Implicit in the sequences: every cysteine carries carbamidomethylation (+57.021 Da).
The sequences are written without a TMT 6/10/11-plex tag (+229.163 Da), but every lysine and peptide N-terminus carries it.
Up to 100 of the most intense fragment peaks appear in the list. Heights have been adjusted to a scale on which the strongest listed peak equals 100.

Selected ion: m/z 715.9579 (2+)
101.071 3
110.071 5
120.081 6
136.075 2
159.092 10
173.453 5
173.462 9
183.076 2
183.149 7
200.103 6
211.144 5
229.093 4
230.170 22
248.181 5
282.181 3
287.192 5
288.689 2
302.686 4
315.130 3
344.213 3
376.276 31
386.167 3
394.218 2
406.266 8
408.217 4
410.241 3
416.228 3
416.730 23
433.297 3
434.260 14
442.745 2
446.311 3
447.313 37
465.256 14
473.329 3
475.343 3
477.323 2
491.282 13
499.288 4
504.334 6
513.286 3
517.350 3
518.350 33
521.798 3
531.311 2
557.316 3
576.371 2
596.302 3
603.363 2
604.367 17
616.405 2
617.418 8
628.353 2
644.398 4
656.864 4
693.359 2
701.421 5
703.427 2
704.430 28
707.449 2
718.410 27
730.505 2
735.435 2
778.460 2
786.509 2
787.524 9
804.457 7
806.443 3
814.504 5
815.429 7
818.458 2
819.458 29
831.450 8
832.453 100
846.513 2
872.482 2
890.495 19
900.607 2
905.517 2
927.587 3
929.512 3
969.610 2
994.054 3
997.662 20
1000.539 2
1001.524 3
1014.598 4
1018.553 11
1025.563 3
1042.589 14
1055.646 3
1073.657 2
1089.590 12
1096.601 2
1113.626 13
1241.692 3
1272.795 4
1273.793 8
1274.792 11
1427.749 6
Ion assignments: [(101.07, "immonium Q"), (120.08, "immonium F"), (230.17, "intact tag"), (287.19, "b1+"), (376.28, "y1+"), (406.27, "a2+"), (434.26, "b2+"), (504.33, "y2+"), (531.31, "b3+"), (616.41, "a4+"), (617.42, "y3+"), (644.40, "b4+"), (701.42, "b5+"), (707.45, "p-NH3++"), (730.51, "y4+"), (786.51, "a6+"), (787.52, "y5+"), (814.50, "b6+"), (900.61, "y6+"), (927.59, "b7+"), (997.66, "y7+"), (1055.65, "b8+")]
First choice: GFPIGILQK
Certainty: 99%
Modifications: only the fixed ones
Elemental formula: C63[13C]8H117N13[15N]2O15
Mass error: -3.5 ppm
Cleavages seen: 8 of 8
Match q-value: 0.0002
Source protein: Dynein axonemal heavy chain 10 (DNAH10, Q8IVF4)
Position in protein: 3973-3981
Species: Homo sapiens
Neutral mass: 1429.901 Da
Order taken from the database: none

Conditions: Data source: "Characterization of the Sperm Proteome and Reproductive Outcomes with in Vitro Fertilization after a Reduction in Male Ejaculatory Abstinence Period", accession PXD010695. The specimen is from Homo sapiens. Experimental condition: material: sperm from semen; clinical group: normal. Enzyme: trypsin. The spectra come from Orbitrap Fusion, and fragmentation was by HCD.